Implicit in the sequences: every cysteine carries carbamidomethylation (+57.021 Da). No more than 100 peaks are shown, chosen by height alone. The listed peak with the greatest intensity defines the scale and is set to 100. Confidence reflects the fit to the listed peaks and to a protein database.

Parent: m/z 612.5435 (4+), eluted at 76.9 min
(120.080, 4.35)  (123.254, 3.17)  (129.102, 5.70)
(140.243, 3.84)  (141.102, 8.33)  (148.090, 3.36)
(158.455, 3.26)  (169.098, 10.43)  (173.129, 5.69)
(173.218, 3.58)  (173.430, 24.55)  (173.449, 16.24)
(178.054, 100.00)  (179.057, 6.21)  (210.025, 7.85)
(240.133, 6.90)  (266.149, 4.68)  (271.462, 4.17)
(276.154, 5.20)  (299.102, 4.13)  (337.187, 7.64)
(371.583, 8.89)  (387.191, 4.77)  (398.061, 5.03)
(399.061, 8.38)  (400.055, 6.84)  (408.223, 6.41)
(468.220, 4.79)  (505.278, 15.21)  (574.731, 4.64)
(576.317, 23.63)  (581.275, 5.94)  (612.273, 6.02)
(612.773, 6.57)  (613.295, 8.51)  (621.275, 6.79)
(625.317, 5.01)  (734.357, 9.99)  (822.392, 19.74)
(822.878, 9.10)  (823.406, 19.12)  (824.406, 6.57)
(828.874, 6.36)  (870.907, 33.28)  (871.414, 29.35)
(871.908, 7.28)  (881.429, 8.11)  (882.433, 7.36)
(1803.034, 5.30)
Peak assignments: 276.154 = y2 +EK; 621.275 = y5 +TDE; 734.357 = y6 +L; 881.429 = y7 +F; 870.907 = y14^2; 169.098 = b2 +AP; 240.133 = b3 +A; 337.187 = b4 +P; 505.278 = b6 +PA; 576.317 = b7 +A; 129.102 = y1-H2O; 387.191 = y3-H2O; 141.102 = a2; 266.149 = int. PAP; 120.080 = F immonium; 871.414 = y14^2 M+1; 871.908 = y14^2 M+2; 882.433 = y7 M+1
Sequence: APAPPAAMPSCQHHLFLTDEEK
ID confidence: 99%
Modified residues: only the fixed ones | Molecular formula: C107H163N29O33S2 | Matched intensity: 38% | From protein: Cyclic AMP-responsive element-binding protein 3-like protein 4 (Creb3l4, Q9D2A5) | Position in protein: 149-170 | Protein's organism: Mus musculus | Order not shown by the fragments: A1-P2, P5-A6, P9-L15, T18-E20, E21-K22

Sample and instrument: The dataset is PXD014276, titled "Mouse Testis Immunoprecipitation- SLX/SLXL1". The sample was obtained from Mus musculus. Recorded for this sample: material: testis lysate; treatment: SLX/SLXL1 antibody immunoprecipitation. The digestion used trypsin. The data were collected using HCD fragmentation.